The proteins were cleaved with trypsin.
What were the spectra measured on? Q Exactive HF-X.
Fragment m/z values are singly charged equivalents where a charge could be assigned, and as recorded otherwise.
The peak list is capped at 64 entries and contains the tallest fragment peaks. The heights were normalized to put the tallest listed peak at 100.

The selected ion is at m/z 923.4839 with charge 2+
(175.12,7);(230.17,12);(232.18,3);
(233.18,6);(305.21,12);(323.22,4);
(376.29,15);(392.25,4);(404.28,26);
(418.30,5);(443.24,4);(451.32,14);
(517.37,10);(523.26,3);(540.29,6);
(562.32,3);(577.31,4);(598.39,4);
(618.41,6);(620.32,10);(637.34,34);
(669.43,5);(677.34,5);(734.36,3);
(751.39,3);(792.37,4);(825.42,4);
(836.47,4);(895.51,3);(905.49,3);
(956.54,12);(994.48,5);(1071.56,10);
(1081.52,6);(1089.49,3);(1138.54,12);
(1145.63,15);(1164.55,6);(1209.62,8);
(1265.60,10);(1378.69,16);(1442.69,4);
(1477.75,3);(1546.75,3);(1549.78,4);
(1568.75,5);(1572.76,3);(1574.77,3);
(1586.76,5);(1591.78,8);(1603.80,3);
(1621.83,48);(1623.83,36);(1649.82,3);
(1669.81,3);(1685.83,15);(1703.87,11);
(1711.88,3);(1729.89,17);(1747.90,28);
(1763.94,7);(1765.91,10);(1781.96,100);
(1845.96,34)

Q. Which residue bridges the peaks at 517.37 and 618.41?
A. They sit 101.04 apart, and that matches threonine (T) (residue mass 101.05).

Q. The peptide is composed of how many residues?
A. It has 14 residues.

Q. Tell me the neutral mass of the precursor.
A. The calculation (m/z − 1.00728) × 2 returns 1844.953 Da.

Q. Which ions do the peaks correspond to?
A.
- 175.12: y1 +R
- 443.24: y4 +PGN
- 540.29: y5 +P
- 637.34: y6 +P
- 751.39: y7 +N
- 994.48: y9 +GW
- 1081.52: y10 +S
- 1442.69: y13 +LTM[+15.9949]
- 404.28: b1 +[+304.2071]-V
- 517.37: b2 +L
- 618.41: b3 +T
- 1209.62: b8
- 523.26: y5-NH3
- 620.32: y6-NH3
- 734.36: y7-NH3
- 1164.55: y11-CH4SO
- 1265.60: y12-CH4SO
- 1378.69: y13-CH4SO
- 1145.63: b8-CH4SO
- 376.29: a1
- 1845.96: parent
- 305.21: cleaved tag

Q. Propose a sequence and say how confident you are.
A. [+304.2071]-VLTM[+15.9949]SGWNPPPGNR (very high, 99%)

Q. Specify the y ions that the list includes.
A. y1, y4, y5, y6, y7, y9, y10 and y13.

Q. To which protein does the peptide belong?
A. Clustered mitochondria protein homolog (CLUH, A0A9F5MW97), residues 215 to 228.

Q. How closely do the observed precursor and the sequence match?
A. With a calculated m/z of 923.4837, the error comes to +0.2 ppm.

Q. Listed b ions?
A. b1, b2, b3 and b8.